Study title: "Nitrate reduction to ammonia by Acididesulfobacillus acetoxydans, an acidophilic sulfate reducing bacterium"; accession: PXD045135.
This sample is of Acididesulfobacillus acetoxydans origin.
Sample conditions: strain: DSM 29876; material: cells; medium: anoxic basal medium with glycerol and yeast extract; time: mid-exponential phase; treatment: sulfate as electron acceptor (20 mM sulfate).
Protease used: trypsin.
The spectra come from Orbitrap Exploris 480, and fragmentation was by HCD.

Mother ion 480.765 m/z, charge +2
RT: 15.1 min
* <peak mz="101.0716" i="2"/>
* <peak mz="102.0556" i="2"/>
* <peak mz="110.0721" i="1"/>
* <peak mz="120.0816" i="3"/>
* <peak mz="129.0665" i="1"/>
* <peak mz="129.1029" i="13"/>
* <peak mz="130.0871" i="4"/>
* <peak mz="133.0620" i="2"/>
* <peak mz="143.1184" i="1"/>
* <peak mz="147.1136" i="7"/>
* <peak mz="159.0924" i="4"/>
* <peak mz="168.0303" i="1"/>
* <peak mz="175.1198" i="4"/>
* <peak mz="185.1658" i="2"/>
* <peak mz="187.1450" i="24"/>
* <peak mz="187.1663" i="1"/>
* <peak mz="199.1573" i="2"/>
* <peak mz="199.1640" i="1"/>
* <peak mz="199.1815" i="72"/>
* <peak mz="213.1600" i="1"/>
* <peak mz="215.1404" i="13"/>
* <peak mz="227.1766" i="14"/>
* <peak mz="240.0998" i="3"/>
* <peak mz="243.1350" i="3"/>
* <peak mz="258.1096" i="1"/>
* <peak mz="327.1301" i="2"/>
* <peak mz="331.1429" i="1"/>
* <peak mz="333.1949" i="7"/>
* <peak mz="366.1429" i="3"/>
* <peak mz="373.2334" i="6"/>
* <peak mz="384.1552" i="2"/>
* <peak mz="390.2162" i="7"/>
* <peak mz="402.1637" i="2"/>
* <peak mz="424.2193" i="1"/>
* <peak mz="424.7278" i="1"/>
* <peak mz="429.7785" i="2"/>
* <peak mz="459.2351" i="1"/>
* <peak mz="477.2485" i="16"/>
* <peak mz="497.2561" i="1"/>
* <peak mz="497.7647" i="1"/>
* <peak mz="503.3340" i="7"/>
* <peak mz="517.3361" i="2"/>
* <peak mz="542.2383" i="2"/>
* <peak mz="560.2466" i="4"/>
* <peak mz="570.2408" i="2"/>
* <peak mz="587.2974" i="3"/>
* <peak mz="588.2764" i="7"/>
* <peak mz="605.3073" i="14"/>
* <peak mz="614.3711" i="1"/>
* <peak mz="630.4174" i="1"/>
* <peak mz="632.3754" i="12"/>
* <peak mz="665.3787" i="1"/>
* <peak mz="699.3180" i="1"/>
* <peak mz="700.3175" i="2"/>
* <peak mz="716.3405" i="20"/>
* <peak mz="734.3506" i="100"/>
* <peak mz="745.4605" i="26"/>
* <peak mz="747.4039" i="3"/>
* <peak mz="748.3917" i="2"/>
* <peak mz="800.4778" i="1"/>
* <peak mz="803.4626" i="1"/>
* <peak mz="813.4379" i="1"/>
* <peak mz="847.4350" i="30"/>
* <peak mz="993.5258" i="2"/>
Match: LIEQSGWK
ID confidence: very strong
Modifications: none
Monoisotopic mass: 959.5076 Da
Matched intensity: 72%
Bonds covered: 7 of 7
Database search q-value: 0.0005
Protein's organism: Acididesulfobacillus acetoxydans
Measured neutral mass: 959.515 Da
Residues the ladder does not order: none
Matched peaks: 147.1136 y1, 333.1949 y2, 390.2162 y3, 477.2485 y4, 605.3073 y5, 734.3506 y6, 847.4350 y7, 424.2193 y7++, 227.1766 b2, 129.1029 y1-H2O, 130.0871 y1-NH3, 459.2351 y4-H2O, 587.2974 y5-H2O, 588.2764 y5-NH3, 716.3405 y6-H2O, 199.1815 a2, 215.1404 int(IE-CO), 240.0998 int(EQ-H2O), 243.1350 int(IE), 258.1096 int(EQ), 331.1429 int(SGW), 402.1637 int(EQSG), 101.0716 Q immonium, 102.0556 E immonium, 159.0924 W immonium